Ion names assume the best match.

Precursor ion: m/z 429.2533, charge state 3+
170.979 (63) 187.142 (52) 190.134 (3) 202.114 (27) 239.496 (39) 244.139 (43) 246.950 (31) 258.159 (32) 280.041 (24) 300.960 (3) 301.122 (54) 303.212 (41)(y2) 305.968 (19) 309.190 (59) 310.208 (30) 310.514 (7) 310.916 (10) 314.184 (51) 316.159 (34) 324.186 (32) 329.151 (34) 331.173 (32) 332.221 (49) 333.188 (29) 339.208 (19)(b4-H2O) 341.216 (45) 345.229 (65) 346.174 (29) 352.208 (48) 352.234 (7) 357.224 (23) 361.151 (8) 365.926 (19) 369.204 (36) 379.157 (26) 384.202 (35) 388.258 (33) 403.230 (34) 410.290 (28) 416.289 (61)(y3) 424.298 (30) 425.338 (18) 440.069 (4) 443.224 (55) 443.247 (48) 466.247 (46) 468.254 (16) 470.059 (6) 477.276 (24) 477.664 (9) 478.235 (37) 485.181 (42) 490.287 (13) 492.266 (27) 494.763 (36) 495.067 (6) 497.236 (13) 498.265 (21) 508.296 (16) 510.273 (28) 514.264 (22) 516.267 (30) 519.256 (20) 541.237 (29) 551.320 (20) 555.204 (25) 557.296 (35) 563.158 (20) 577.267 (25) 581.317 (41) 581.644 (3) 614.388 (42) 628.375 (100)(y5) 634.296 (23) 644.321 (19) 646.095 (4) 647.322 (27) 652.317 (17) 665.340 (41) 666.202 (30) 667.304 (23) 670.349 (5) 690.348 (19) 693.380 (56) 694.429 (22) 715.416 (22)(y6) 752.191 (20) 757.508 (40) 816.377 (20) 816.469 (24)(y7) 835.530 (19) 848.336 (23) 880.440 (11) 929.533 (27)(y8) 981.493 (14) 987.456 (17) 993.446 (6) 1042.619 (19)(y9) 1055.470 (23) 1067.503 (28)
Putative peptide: AATILTSPDLRK
Confidence: 0.55
Could also be: n/a
Measured neutral mass: 1284.738 Da

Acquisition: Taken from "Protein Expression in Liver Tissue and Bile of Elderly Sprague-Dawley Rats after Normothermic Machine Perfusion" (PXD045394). The origin of the sample is Rattus norvegicus. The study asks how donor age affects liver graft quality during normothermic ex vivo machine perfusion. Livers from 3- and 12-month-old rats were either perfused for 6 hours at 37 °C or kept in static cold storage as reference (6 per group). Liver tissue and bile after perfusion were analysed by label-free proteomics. Conditions of this sample: strain: Sprague-Dawley; material: liver tissue. Digestion: trypsin. MS/MS acquired on impact II.